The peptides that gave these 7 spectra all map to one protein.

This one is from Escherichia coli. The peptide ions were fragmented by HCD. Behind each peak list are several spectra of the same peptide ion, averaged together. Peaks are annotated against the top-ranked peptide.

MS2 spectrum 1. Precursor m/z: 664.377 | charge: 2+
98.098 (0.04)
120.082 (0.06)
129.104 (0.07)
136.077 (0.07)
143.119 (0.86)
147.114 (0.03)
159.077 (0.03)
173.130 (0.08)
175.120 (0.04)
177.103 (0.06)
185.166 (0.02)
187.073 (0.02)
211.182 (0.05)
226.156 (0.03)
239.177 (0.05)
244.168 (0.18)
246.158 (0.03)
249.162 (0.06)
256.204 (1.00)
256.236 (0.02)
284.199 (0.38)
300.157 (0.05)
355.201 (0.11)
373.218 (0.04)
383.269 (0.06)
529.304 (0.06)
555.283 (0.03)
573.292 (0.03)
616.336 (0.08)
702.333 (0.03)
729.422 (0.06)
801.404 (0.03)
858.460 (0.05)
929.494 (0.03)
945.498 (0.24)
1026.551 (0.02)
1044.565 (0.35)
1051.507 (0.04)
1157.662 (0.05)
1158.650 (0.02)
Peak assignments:
256.204	a2
143.119	a1
284.199	b2
1044.565	y10
945.498	y9
244.168	y2
355.201	y3-H2O
616.336	y6
129.104	y1-H2O
383.269	b3
729.422	y7
529.304	y5
300.157	y6-NH3²⁺
1157.662	y11
858.460	y8
147.114	y1
226.156	y2-H2O
1158.650	y11 iso1
1026.551	y10-H2O
Proposed peptide: [Carbamidomethyl]-LLVSELSGVEPK, firm

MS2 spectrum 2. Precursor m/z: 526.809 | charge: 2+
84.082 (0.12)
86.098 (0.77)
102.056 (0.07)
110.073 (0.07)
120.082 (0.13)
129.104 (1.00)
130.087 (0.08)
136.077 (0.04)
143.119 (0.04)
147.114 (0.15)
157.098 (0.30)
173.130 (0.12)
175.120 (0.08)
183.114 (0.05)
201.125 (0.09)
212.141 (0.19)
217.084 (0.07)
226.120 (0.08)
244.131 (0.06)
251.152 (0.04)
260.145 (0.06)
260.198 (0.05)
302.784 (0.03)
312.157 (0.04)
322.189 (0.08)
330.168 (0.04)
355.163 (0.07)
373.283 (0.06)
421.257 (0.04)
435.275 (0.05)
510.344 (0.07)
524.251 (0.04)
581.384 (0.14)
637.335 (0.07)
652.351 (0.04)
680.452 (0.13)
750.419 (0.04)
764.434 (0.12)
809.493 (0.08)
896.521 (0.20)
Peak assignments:
129.104	a1
86.098	imm. L/I
157.098	b1
896.521	y8
147.114	y1
581.384	y5
680.452	y6
84.082	imm. K-NH3
322.189	int(AHL)
130.087	y1-NH3
226.120	b2-H2O
809.493	y7
217.084	int(SE)
110.073	imm. H
510.344	y4
355.163	b3-H2O
102.056	imm. E
373.283	y3
244.131	b2
435.275	int(AHLL)
260.198	y2
251.152	int(HL)
421.257	int(VAHL)
Proposed peptide: [Carbamyl]-LSEVAHLLK, firm

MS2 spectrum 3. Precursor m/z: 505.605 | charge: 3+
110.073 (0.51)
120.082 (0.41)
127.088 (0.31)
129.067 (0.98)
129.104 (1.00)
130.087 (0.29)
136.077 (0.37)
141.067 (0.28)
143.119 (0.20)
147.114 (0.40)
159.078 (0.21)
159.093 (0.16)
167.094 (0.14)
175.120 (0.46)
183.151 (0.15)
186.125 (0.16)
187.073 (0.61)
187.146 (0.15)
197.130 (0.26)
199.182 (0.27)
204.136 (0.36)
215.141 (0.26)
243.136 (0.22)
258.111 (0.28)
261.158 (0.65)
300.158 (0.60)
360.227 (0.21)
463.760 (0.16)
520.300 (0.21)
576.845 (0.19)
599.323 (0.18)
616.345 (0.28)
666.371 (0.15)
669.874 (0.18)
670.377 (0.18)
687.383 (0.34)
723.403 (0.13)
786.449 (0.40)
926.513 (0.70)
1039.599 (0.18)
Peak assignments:
129.104	y1-H2O
129.067	b2
261.158	y3
300.158	int(GEL)
147.114	y1
786.449	y8
204.136	y2
687.383	y7
130.087	y1-NH3
616.345	y6
258.111	b3
360.227	y4
599.323	y6-NH3
186.125	y2-H2O
Proposed peptide: AGELIGM[Carbamidomethyl]VAQQVGGK, firm

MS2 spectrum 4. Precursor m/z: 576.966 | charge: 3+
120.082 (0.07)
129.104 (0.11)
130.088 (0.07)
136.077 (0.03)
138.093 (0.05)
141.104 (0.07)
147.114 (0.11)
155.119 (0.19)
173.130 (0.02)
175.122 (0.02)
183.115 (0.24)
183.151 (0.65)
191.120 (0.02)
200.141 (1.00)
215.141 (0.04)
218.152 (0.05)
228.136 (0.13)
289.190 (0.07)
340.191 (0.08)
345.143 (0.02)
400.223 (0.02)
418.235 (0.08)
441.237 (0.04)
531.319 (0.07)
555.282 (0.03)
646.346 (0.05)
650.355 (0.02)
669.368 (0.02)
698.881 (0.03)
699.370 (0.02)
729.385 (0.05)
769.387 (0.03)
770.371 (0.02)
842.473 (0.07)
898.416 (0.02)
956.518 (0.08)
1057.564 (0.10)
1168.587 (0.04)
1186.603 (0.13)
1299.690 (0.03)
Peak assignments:
200.141	a2
228.136	b2
129.104	y1-H2O
147.114	y1
340.191	int(PIE)
418.235	y4
531.319	y5
130.088	y1-NH3
289.190	y3
218.152	y2
646.346	y6
441.237	int(PIET)
555.282	int(PIETN)
400.223	y4-H2O
650.355	b6-H2O
345.143	int(ETN)
Proposed peptide: NLPIETNIM[Carbamidomethyl]DLEAAK, good

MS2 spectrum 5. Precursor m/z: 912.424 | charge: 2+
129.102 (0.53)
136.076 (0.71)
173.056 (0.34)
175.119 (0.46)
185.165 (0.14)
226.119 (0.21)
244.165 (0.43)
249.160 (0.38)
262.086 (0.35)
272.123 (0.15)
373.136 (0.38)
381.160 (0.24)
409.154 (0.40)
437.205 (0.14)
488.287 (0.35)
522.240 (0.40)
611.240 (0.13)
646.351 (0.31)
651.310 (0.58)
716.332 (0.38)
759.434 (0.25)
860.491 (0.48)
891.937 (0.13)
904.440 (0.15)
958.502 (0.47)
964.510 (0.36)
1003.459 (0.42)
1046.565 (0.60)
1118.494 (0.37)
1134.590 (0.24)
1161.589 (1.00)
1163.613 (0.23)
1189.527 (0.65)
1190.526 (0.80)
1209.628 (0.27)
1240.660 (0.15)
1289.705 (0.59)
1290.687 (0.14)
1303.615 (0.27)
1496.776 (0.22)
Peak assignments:
1190.526	y11 iso1
1189.527	y11
175.119	y1
1003.459	y9
522.240	b5
409.154	b4
716.332	y6
1118.494	y10
262.086	b3
381.160	a4
272.123	int(DGV)
Proposed peptide: SCAFLIADGVMPSNENR, firm

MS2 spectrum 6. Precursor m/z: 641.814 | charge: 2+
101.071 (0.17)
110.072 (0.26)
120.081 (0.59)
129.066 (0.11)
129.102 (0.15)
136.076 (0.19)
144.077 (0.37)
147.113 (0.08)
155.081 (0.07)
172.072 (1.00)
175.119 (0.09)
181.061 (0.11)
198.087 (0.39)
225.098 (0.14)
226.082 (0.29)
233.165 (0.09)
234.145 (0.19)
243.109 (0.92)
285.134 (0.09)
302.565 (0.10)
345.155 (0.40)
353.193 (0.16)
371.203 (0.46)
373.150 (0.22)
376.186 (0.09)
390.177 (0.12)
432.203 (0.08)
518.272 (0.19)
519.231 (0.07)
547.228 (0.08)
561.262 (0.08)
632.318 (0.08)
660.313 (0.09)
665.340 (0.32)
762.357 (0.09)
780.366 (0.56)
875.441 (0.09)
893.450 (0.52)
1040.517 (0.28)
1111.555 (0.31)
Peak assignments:
172.072	b1
243.109	b2
120.081	imm. F
780.366	y6
893.450	y7
371.203	y3
144.077	a1
665.340	y5
1111.555	y9
226.082	b2-NH3
1040.517	y8
110.072	imm. H
373.150	b3-NH3
234.145	y2
518.272	y4
101.071	imm. Q
353.193	y3-H2O
129.102	y1-H2O
225.098	b2-H2O
390.177	b3
285.134	int(FH)
875.441	y7-H2O
762.357	y6-H2O
376.186	int(FLD)
547.228	int(DFFH)
147.113	y1
432.203	int(FFH)
519.231	int(FFHS)
Proposed peptide: [Carbamyl]-QAFLDFFHSK, firm

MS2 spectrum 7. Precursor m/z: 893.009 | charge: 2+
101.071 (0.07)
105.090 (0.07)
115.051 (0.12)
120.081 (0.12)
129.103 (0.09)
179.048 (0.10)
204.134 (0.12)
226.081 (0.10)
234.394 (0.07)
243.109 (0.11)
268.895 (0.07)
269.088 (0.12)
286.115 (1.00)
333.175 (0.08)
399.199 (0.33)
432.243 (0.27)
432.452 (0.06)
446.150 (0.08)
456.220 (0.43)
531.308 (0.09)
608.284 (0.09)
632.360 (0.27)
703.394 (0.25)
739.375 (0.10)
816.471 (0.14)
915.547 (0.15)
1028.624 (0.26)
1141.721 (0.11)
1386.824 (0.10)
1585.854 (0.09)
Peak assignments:
286.115	b2
456.220	b4
399.199	b3
632.360	y6
432.243	y4
1028.624	y10
703.394	y7
915.547	y9
816.471	y8
204.134	y2
269.088	b2-NH3
1141.721	y11
1386.824	y14
739.375	b7-H2O
129.103	y1-H2O
531.308	y5
333.175	y3
101.071	imm. Q
Proposed peptide: [Carbamyl]-NQLGSTIIVLATVVEGK, firm

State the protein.
Alanine--tRNA ligase (alaS, P00957).

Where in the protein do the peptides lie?
QAFLDFFHSK (10-19), SCAFLIADGVMPSNENR (290-306), NLPIETNIMDLEAAK (623-637), LSEVAHLLK (714-722), LLVSELSGVEPK (773-784), NQLGSTIIVLATVVEGK (795-811), AGELIGMVAQQVGGK (828-842).

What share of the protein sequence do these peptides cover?
The peptides cover 95 of the 876 residues, i.e. 11%.